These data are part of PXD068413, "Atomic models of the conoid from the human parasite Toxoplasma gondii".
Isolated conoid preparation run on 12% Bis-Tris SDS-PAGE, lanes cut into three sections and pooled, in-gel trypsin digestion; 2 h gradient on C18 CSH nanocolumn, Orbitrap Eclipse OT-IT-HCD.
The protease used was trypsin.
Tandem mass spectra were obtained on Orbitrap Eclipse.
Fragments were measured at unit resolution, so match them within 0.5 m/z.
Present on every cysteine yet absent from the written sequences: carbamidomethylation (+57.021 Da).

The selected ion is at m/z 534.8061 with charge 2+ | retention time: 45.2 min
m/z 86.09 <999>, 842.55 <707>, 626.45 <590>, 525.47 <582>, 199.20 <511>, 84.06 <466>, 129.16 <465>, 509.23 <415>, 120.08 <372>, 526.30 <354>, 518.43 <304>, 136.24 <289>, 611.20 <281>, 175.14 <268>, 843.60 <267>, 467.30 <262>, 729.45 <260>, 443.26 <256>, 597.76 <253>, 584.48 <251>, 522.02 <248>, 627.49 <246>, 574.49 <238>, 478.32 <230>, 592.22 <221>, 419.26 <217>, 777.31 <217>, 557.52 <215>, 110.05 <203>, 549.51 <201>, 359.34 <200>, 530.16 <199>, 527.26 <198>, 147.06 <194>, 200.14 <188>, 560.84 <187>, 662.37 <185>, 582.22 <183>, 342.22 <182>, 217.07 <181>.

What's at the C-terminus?
That is arginine (R).

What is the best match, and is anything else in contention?
LIDTPGIPSR
Certainty: 0.99

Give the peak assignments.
{"175.14": "y1", "359.34": "y3", "626.45": "y6", "842.55": "y8", "478.32": "y9++", "443.26": "b4", "199.20": "a2", "342.22": "b3 or y3-NH3", "525.47": "parent-H2O++", "627.49": "y6 isotope", "843.60": "y8 isotope"}

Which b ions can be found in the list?
b4.